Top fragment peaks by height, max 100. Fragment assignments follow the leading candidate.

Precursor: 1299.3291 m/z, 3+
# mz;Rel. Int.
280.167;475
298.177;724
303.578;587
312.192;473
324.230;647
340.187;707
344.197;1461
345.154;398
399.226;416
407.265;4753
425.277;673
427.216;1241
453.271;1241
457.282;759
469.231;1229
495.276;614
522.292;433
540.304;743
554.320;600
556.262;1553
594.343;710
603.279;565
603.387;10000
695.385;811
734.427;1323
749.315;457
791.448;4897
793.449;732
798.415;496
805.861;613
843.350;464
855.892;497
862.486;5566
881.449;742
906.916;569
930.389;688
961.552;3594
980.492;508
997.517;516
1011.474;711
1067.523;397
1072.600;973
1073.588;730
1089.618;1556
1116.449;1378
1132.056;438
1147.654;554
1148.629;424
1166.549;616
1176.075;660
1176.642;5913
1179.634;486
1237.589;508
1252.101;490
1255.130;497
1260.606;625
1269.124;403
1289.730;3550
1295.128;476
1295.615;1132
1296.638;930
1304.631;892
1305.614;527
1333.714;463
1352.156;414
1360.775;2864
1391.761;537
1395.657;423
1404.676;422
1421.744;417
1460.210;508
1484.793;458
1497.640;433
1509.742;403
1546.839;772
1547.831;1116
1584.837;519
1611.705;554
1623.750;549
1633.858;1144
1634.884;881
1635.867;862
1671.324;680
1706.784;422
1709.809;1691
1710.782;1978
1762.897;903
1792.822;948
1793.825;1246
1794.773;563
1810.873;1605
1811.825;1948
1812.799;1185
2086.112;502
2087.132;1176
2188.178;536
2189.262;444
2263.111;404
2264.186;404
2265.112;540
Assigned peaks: 603.387: y5; 1176.642: y11; 862.486: y8; 791.448: y7; 407.265: y3; 961.552: y9; 1289.730: y12; 1360.775: y13; 1709.809: b15; 1089.618: y10; 556.262: b5; 344.197: internal-PVF; 1116.449: b10; 734.427: y6; 1793.825: b16-H2O M+1; 453.271: internal-PLLE; 427.216: b4; 469.231: internal-PLEE; 2087.132: y19 M+1; 1633.858: y15; 1547.831: y14 M+1; 1072.600: y10-NH3; 1792.822: b16-H2O; 1762.897: y16; 695.385: internal-PFHIVT; 1546.839: y14; 457.282: internal-PVFL; 540.304: internal-PLLES; 298.177: b3; 594.343: internal-PFHIV; 340.187: internal-PLE; 930.389: b8; 425.277: internal-TPLL; 324.230: internal-PLL; 1166.549: b21-H2O^2; 805.861: b14^2; 2086.112: y19; 1295.128: b23-H2O^2; 280.167: b3-H2O; 312.192: internal-TPL; 1333.714: y24-NH3^2; 749.315: b13^2; 1132.056: b20^2; 1497.640: b13; 399.226: a4; 2263.111: b20; 345.154: internal-SWA; 1067.523: b19^2
First choice: SPLEEC(+71.04)AEGEPFHIVTPLLESWALSQVAGMPVFLK
Posterior probability: 0.99
Modified residues: propionamide on C6; Monoisotopic mass: 3894.9576 Da; Mass error: +2.0 ppm; Intensity explained: 69%; Cleavages seen: 22 of 34; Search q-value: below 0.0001; Protein match: L-serine deaminase (SDSL, A5PKH5)

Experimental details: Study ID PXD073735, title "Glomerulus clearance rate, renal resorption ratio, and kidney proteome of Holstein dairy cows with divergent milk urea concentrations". Origin (species): Bos taurus. Conditions of this sample: strain: German Holstein; material: kidney cortex and medulla; medium: total mixed ration, 15% crude protein. Enzyme used for proteolysis: trypsin. MS used: Q Exactive HF.